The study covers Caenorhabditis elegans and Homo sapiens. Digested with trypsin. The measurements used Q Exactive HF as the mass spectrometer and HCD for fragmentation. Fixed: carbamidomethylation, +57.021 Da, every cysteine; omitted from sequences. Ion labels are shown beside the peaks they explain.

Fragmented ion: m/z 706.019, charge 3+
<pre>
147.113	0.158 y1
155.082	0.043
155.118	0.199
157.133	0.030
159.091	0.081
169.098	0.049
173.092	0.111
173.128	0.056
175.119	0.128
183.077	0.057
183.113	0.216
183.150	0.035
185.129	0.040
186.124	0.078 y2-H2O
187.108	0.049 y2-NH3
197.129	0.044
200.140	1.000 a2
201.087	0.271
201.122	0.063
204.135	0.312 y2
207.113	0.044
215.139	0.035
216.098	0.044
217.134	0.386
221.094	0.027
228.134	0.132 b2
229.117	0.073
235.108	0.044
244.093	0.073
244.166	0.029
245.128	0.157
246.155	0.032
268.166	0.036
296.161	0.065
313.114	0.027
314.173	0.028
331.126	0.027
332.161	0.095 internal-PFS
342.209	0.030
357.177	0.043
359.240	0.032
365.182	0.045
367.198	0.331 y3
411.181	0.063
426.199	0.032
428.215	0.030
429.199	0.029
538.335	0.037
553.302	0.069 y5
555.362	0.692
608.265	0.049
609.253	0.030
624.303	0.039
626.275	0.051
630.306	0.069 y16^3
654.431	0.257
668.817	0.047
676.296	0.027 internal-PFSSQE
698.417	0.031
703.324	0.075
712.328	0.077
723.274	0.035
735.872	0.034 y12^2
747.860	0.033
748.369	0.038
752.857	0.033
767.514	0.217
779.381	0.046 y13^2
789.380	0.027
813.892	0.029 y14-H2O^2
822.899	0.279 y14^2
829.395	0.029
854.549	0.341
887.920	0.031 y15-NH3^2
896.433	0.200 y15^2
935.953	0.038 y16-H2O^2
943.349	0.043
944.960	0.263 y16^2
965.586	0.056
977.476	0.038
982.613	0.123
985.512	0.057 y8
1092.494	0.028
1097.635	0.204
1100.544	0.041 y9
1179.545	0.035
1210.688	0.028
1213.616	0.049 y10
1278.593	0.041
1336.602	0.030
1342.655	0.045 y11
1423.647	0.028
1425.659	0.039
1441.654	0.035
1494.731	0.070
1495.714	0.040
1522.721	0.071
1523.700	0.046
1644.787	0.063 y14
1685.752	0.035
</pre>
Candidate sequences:
  NIPFSSQEIDRFESVYGK (confidence 0.99)
Mods: none
Elemental formula: C95H142N24O31
Monoisotopic mass: 2115.0273 Da
Share of listed intensity explained: 37%
Backbone bonds with an ion: 13 of 17
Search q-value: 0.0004
Measured neutral mass: 2115.035 Da